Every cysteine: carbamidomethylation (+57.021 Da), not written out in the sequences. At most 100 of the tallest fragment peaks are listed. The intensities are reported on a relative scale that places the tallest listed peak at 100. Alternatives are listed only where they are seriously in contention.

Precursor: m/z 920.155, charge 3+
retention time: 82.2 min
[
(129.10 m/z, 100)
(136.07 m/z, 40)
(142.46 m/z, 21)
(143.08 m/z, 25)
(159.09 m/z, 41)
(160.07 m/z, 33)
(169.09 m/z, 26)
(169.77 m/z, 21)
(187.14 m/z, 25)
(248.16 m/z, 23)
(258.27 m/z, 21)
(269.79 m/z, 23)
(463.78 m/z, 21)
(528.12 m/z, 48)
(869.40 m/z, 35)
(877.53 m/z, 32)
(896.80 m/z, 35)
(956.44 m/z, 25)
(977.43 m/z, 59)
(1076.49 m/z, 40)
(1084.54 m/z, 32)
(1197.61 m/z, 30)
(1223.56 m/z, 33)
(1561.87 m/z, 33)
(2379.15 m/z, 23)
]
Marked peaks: 248.16 is y2, 977.43 is y8, 1076.49 is y9, 1223.56 is y10, 143.08 is b2, 1084.54 is b10, 1197.61 is b11, 129.10 is y1-H2O
Interpretation: AAAEELLEKEIPLKFVEVDEEQTK
ID confidence: high
Mods: none; Elemental formula: C123H200N28O43; Matched intensity: 40%; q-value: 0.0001; Order not fixed by the main ion series: A3-E10, P12-K14, E17-Q22, T23-K24

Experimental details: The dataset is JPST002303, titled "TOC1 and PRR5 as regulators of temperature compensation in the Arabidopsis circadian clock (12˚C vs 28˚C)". The material is from Arabidopsis thaliana. Digestion was done with trypsin. Instrument and fragmentation method: Orbitrap Exploris 480, HCD.